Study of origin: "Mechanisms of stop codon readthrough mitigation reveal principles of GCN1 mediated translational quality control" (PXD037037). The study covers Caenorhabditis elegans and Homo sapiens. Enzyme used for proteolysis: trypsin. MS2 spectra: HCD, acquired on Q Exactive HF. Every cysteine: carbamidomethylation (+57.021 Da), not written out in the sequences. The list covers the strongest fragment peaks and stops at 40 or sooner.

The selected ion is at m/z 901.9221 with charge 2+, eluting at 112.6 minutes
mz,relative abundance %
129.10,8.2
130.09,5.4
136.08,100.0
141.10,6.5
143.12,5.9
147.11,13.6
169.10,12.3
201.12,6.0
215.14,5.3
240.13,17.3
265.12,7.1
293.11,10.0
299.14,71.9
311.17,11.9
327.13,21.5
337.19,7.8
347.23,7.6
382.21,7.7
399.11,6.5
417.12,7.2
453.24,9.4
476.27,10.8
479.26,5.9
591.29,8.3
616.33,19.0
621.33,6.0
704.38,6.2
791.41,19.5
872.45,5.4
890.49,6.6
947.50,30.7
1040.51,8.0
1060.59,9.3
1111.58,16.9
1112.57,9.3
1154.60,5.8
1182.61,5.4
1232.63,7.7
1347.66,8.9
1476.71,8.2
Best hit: YYEDGDIGVSLDETVK
Reliability: 99%
Mods: none | Monoisotopic mass: 1801.8258 Da | Bond coverage: 11 of 15 | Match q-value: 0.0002 | Organism: Caenorhabditis elegans | Neutral mass: 1801.830 Da
Annotation:
y1-H2O: 129.10
y1-NH3: 130.09
imm. Y: 136.08
y1: 147.11
internal-SL: 201.12
internal-YE-CO: 265.12
internal-YE: 293.11
a2: 299.14
b2: 327.13
y3: 347.23
internal-EDGD: 417.12
y4: 476.27
y5: 591.29
y6: 704.38
y7: 791.41
y9: 947.50
y10: 1060.59
y12: 1232.63
y13: 1347.66
y14: 1476.71